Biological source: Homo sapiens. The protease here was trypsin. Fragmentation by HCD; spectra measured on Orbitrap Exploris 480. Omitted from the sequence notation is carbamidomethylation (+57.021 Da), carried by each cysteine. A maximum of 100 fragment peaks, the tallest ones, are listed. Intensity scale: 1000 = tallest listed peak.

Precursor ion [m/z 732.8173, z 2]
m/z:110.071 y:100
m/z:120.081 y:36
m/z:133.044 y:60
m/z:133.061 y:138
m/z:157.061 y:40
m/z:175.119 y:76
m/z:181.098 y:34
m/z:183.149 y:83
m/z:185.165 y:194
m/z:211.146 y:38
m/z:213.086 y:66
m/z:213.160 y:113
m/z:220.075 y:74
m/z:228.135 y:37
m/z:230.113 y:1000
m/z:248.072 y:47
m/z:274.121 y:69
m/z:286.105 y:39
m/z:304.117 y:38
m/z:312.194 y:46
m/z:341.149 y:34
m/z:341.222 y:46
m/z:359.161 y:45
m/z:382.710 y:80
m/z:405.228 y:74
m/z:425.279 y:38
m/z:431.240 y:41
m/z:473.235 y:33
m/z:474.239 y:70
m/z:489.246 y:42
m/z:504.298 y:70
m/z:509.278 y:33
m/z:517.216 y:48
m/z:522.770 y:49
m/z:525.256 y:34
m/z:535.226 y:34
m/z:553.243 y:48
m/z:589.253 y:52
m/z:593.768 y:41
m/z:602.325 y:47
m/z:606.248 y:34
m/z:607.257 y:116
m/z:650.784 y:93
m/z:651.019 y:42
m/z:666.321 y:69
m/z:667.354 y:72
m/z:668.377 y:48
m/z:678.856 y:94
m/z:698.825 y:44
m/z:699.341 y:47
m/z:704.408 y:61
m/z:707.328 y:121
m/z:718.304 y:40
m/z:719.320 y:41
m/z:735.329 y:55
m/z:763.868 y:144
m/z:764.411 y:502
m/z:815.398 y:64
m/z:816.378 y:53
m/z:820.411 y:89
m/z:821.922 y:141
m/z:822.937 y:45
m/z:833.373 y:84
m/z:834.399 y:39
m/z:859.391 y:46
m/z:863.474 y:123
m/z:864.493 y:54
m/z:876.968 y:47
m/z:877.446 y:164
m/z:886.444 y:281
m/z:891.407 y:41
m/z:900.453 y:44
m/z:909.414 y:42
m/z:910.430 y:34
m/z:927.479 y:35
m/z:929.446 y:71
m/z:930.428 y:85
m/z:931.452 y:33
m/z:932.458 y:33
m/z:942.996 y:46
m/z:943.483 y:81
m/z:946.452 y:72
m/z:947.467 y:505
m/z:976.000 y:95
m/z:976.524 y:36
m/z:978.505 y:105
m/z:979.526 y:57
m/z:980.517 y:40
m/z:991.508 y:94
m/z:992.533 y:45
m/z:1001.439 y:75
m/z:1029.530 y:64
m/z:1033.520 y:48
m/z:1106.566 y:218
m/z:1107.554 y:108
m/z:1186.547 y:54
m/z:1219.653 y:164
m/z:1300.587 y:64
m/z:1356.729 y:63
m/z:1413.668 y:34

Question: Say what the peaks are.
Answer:
133.061: y1 +N
230.113: y2 +P
359.161: y3 +E
859.391: y7
274.121: b2 +LC
606.248: b6
719.320: b7 +L
833.373: b8 +N
946.452: b9 +L
213.086: y2-NH3
341.149: y3-H2O
133.044: imm. C(cam)

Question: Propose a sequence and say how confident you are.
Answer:
* LCMGSGLNLCEPN: 99%

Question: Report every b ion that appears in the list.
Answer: b2, b6, b7, b8 and b9.

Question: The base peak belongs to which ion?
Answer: The peak at m/z 230.113 belongs to y2, i.e. the last 2 residues (PN), charge 1+.

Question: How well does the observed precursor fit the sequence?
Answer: Error in ppm: -0.5 (calculated m/z 732.8176).

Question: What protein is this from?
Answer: Serotransferrin (TF, P02787), residues 516 to 528.